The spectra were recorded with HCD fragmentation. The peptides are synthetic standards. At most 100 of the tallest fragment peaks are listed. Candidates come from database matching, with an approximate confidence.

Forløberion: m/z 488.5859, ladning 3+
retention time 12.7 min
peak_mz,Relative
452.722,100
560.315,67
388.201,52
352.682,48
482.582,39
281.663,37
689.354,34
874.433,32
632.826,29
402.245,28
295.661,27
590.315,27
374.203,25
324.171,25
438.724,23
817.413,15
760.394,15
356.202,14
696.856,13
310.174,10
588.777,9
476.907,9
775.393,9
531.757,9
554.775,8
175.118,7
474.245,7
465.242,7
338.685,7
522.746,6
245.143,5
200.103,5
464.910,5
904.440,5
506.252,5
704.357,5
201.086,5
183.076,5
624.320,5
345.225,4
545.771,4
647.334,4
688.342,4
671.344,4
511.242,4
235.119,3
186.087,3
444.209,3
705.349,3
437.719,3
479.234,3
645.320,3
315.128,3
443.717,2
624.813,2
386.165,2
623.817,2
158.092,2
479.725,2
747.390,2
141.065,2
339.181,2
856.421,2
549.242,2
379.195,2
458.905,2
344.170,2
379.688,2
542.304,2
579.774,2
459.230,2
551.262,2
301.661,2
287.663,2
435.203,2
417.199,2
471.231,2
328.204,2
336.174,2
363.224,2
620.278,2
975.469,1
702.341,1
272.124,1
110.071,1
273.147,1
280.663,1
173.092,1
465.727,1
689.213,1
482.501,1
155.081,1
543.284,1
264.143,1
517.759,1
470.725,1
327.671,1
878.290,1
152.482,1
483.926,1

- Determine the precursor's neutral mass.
  Computed: 1462.736 Da. Method: (m/z − 1.00728) × 3.

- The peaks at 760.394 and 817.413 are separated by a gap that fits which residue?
  Gap: 57.019 | Match: glycine (G) | Residue mass: 57.021

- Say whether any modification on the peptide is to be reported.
  No modification to report.

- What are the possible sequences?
  AQRPHGGAEASGGLR
ID confidence: very high, 99%

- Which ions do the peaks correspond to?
  imm(H) at 110.071, y1-NH3 at 158.092, int AE-CO at 173.092, y1 at 175.118, b2-NH3 at 183.076, int GGA at 186.087, b2 at 200.103, int AE at 201.086, int PH at 235.119, y5^2+ at 245.143, int AEA at 272.124, y6^2+ at 280.663, b5^2+ at 295.661, int GGAE at 315.128, b6^2+ at 324.171, a3 at 328.204, y7-H2O^2+ at 336.174, b7-NH3^2+ at 344.170, y3 at 345.225, b7^2+ at 352.682, b3 at 356.202, b8-H2O^2+ at 379.195, b8-NH3^2+ at 379.688, b8^2+ at 388.201, y4 at 402.245, y10^2+ at 437.719, b9-H2O^2+ at 443.717, b9-NH3^2+ at 444.209, b9^2+ at 452.722, y14^3+ at 464.910, y14^3+ 13C at 465.242, b10-H2O^2+ at 479.234, b10-NH3^2+ at 479.725, prec-H2O^3+ at 482.582, y11^2+ at 506.252, b11-H2O^2+ at 522.746, b11^2+ at 531.757, y6-H2O at 542.304, y6-NH3 at 543.284, y12-H2O^2+ at 545.771, int PHGGAE at 549.242, b12-H2O^2+ at 551.262, y12^2+ at 554.775, y6 at 560.315, b13-H2O^2+ at 579.774, b13^2+ at 588.777, b5 at 590.315, y13-H2O^2+ at 623.817, y13-NH3^2+ at 624.320, y13^2+ at 632.826, b14^2+ at 645.320, b6 at 647.334, y7-H2O at 671.344, y14-NH3^2+ at 688.342, y7 at 689.354, y14^2+ at 696.856, b7 at 704.357, y8 at 760.394, b8 at 775.393, y9 at 817.413, y10-H2O at 856.421, y10 at 874.433, b9 at 904.440, b10 at 975.469